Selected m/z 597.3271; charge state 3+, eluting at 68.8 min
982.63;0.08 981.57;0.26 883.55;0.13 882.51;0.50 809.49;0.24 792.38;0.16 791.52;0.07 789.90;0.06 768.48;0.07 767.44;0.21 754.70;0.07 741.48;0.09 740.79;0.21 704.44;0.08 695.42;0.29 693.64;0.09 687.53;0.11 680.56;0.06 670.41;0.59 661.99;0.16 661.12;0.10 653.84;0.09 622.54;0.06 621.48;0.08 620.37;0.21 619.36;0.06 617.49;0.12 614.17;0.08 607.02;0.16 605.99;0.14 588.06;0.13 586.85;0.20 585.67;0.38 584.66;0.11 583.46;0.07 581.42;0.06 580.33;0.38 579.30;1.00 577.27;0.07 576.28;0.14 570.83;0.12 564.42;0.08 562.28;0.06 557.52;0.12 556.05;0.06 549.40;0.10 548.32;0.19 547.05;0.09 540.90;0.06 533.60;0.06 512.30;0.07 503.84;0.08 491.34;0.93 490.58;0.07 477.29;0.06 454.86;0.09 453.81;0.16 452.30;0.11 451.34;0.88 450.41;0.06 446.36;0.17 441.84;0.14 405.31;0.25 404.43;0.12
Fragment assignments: 451.34 [y1]; 693.64 [y3]; 605.99 [b8^2]; 670.41 [b9^2]; 562.28 [y2-H2O]; 791.52 [y4-NH3]; 792.38 [b4-H2O]; 452.30 [y1 13C]
Proposed sequence: [+304.2071]-MWSTATDLEK[+304.2071] [0.99]
PTMs: a TMTpro tag on the N-terminus and a TMTpro tag on K10; Chemical formula: C67[13C]14H130N14[15N]4O24S; Mass error: +1.0 ppm; Intensity explained: 18%; Source protein: High mobility group protein B4 (HMGB4, Q8WW32); Position in protein: 130-139; Organism: Homo sapiens; Neutral mass: 1788.959 Da

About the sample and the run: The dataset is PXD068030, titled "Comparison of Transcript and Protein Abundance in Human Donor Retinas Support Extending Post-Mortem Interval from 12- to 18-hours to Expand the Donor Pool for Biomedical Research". Source species: Homo sapiens. Sample details: material: retina (macular punch inferior to fovea); mixed in multiplex: post-mortem interval 12 h and 18 h, 7 donors; fraction: high pH fraction 29% acetonitrile. Digestion of the proteins employed trypsin. Fragmentation by CID; spectra measured on Orbitrap Eclipse. Low-resolution MS/MS; allow 0.5 m/z on fragment masses.